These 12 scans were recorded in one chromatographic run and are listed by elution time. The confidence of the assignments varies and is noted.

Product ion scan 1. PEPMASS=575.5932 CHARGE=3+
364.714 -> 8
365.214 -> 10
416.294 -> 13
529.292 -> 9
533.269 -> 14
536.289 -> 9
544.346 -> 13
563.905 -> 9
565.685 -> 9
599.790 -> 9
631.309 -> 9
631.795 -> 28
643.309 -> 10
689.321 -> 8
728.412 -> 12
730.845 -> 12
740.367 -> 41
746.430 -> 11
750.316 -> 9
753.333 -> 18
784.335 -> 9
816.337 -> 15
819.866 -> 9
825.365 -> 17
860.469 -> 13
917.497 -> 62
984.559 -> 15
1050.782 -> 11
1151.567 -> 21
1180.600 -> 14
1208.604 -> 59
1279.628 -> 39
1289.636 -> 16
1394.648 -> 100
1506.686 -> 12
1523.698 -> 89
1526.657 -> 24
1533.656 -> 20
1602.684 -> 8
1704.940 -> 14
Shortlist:
#1 SNEDQSM[Oxidation]GNW[Oxidation]QIKR (confidence 0.90)
Share of listed intensity explained: 55%
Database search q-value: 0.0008
Protein match: Prelamin-A/C (LMNA, P02545)
Residues: 458-471
Annotated peaks:
* 416.294 = y3
* 544.346 = y4
* 631.309 = y10-H2O^2
* 631.795 = y10-NH3^2
* 689.321 = y11-NH3^2
* 746.430 = y5
* 753.333 = y12-H2O^2
* 860.469 = y6
* 917.497 = y7
* 1151.567 = y9
* 1279.628 = y10
* 1394.648 = y11
* 1506.686 = y12-NH3
* 1523.698 = y12
* 1533.656 = b13-NH3

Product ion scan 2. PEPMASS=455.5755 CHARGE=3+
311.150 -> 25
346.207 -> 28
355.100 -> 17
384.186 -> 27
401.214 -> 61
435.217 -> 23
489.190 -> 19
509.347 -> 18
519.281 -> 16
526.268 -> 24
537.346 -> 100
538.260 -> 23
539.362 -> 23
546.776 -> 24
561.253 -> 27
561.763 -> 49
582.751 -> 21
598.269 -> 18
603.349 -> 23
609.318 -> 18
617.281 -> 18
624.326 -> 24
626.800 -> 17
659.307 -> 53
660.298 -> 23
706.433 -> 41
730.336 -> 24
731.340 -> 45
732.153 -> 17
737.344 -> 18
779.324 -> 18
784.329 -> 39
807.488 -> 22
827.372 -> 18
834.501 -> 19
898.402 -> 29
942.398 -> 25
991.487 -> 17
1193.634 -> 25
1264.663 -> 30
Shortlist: no reliable match

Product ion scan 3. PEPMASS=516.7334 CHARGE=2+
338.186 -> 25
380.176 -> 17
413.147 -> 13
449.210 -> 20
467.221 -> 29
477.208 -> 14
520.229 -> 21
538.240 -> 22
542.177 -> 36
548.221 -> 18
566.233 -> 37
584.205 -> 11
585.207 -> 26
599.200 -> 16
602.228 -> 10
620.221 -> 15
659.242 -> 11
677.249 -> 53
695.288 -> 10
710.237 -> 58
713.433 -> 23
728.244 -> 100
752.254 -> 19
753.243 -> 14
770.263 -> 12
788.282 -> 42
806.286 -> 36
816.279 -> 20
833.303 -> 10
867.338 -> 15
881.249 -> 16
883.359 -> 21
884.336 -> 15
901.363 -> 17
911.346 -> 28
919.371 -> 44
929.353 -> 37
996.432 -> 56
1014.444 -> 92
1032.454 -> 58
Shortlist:
#1 LLEGEEYR plus an aluminium ion in place of three protons (+23.958 Da), site not determined (confidence 0.90)
Annotated peaks:
* 338.186 = y2
* 449.210 = y3-H2O
* 467.221 = y3
* 538.240 = a5
* 548.221 = b5-H2O
* 566.233 = b5
* 620.221 = y4
* 659.242 = y5-H2O
* 677.249 = y5
* 695.288 = b6
* 788.282 = y6-H2O
* 806.286 = y6
* 901.363 = y7-H2O
* 919.371 = y7
* 1032.454 = p

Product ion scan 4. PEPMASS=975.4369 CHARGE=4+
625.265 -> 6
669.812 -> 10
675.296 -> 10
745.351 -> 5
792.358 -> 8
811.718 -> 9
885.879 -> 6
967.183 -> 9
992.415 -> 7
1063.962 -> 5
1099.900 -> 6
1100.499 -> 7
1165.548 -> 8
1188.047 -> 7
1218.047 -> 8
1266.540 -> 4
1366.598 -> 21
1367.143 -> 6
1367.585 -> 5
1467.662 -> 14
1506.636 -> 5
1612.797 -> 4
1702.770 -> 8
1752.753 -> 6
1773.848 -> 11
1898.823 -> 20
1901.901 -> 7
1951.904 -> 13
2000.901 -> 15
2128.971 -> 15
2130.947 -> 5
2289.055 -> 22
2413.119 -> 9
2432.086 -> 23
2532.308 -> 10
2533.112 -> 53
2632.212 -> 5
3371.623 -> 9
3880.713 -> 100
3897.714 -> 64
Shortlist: not identified

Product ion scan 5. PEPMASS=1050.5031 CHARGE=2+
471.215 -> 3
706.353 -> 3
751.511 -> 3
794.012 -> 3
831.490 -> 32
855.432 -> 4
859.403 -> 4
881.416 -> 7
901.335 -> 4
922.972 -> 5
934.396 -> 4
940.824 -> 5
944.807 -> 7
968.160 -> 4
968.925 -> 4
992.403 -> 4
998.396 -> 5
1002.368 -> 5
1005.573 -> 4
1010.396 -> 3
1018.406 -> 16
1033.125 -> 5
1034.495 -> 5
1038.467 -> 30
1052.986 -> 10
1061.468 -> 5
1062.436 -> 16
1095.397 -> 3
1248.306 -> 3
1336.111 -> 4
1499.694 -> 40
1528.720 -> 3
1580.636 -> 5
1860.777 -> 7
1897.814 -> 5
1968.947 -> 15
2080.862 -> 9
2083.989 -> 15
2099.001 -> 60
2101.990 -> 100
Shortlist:
#1 M[Oxidation]PPRTPAEASSTGQTGPQSAL (confidence 0.30)
Annotated peaks:
* 1528.720 = b15
* 1968.947 = b20

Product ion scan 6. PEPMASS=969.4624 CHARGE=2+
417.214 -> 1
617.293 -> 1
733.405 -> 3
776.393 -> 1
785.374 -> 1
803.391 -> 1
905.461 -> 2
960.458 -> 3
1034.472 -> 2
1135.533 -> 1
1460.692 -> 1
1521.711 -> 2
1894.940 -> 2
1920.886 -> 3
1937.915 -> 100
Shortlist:
#1 TPAFAESVTEGDVRW[Oxidation]EK (confidence 0.40)
Annotated peaks:
* 417.214 = b4
* 617.293 = b6
* 733.405 = y5
* 785.374 = b8-H2O
* 803.391 = b8
* 905.461 = y7
* 960.458 = p-H2O^2
* 1034.472 = y8
* 1135.533 = y9
* 1460.692 = b14
* 1521.711 = y13
* 1937.915 = p

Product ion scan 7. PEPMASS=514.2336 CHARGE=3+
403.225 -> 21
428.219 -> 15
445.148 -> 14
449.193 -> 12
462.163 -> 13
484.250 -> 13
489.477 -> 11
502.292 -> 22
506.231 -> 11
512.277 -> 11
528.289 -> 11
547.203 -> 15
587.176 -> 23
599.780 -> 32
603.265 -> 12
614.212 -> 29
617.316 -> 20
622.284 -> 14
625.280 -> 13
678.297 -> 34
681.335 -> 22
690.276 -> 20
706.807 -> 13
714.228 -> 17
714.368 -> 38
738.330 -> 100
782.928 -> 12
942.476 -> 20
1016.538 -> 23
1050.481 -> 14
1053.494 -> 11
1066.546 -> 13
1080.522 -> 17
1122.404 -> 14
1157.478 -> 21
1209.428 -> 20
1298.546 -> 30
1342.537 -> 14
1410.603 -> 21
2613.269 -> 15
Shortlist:
#1 IEGEM[Oxidation]QVPDVDIR and an aluminium ion in place of three protons (+23.958 Da), position not fixed by the fragments (confidence 0.40)
Annotated peaks:
* 403.225 = y3
* 502.292 = y4
* 617.316 = y5
* 714.368 = y6
* 1298.546 = y11

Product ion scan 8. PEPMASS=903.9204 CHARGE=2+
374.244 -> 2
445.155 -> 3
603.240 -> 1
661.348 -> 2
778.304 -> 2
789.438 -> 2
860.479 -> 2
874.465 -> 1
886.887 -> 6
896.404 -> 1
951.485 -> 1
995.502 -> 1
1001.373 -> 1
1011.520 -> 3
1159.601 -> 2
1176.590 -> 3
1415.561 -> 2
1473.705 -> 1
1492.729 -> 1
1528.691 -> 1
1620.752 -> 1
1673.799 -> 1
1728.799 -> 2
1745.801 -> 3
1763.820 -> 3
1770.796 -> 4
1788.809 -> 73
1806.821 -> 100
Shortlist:
#1 DAEEWFHTKSAELNK isolated at M+2 (confidence 0.80)
Annotated peaks:
* 374.244 = y3
* 445.155 = b4
* 661.348 = y6
* 778.304 = b6
* 789.438 = y7

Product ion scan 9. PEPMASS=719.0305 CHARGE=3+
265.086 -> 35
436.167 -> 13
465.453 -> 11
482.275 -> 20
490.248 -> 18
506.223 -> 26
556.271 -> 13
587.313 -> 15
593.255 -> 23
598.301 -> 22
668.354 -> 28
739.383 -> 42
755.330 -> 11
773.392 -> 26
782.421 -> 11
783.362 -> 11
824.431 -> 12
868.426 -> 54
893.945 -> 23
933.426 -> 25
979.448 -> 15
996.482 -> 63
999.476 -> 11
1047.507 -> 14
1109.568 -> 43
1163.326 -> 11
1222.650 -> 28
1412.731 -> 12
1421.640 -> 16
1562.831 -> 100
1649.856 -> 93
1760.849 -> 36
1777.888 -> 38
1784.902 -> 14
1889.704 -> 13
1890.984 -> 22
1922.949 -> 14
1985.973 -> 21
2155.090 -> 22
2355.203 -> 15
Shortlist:
#1 TM[Dioxidation]IQSPSGVILQEAADVHAR (confidence 0.85)
Share of listed intensity explained: 65%
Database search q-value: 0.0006
Protein match: Desmoplakin (DSP, P15924)
Residues: 983-1002
Annotated peaks:
* 265.086 = b2
* 482.275 = y4
* 506.223 = b4
* 593.255 = b5
* 668.354 = y6
* 739.383 = y7
* 773.392 = y15-NH3^2
* 868.426 = y8
* 933.426 = b9
* 979.448 = y9-NH3
* 996.482 = y9
* 1109.568 = y10
* 1222.650 = y11
* 1562.831 = y15
* 1649.856 = y16
* 1777.888 = y17
* 1890.984 = y18

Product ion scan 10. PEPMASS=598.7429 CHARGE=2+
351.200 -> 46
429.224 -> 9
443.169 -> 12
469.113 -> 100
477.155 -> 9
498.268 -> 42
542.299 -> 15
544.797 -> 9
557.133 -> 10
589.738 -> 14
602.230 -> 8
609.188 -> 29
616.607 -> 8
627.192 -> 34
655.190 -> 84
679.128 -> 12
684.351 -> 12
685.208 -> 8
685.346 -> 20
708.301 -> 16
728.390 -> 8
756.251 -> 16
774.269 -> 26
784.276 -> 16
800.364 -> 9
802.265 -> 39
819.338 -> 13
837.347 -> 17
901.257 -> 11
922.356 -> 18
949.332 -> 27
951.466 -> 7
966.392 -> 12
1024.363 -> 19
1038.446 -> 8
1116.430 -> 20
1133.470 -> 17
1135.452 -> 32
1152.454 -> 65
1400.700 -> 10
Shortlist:
#1 DAEEWFFTK + an aluminium ion in place of three protons (+23.958 Da) (site open) (confidence 0.85)
Protein match: Keratin, type I cytoskeletal 14 (KRT14, P02533)
Residues: 301-309
Annotated peaks:
* 469.113 = b4
* 542.299 = y4
* 589.738 = p-H2O^2
* 655.190 = b5
* 728.390 = y5
* 774.269 = a6
* 802.265 = b6
* 949.332 = b7

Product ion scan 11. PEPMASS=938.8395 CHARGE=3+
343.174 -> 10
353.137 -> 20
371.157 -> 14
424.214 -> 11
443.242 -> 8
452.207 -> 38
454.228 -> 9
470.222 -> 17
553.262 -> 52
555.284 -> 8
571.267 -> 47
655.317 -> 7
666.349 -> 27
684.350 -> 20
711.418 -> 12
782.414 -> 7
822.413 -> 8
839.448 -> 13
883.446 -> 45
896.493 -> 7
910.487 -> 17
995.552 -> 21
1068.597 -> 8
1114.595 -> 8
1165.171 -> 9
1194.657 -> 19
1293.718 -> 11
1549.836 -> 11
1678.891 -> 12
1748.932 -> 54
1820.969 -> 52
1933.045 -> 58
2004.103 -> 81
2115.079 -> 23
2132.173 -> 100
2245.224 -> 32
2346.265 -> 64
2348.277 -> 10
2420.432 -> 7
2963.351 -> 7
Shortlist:
#1 QTASVT[Dehydrated]LQAIAAQNAAVQAVNAHSNILK (confidence 0.30)
Annotated peaks:
* 371.157 = b4-NH3
* 470.222 = b5-NH3
* 553.262 = b6-NH3
* 666.349 = b7-NH3
* 711.418 = y6
* 839.448 = y16^2
* 896.493 = y8
* 910.487 = y18^2
* 995.552 = b10
* 1114.595 = y22-NH3^2
* 1194.657 = y11
* 1293.718 = y12
* 1549.836 = y15
* 1748.932 = b18
* 1933.045 = y19
* 2004.103 = y20
* 2132.173 = y21
* 2245.224 = y22

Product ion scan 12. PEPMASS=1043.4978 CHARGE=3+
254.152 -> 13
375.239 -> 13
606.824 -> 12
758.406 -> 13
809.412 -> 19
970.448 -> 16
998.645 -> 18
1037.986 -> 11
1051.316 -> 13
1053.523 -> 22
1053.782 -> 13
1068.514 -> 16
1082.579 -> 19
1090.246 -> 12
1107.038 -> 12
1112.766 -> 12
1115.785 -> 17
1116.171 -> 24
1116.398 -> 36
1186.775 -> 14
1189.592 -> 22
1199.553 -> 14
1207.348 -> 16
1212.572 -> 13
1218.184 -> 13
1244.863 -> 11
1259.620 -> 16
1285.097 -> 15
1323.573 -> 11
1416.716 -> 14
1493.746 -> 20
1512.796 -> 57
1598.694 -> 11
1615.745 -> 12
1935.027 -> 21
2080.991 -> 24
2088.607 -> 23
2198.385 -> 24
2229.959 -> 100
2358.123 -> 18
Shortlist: unknown

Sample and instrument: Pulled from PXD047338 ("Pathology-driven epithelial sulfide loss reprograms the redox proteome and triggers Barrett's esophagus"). Material from Homo sapiens was analysed. The study examines protein persulfidation and total proteome changes in esophageal epithelium across healthy squamous, reflux-exposed (GERD) and metaplastic (Barrett's esophagus) tissue from patients. Experimental models altering hydrogen sulfide levels are also used. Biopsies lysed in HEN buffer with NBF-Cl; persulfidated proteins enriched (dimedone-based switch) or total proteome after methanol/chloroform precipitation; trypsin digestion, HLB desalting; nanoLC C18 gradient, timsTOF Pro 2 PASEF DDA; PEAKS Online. Experimental condition: material: esophageal biopsy. Enzyme: trypsin. The mass spectrometer was timsTOF Pro 2.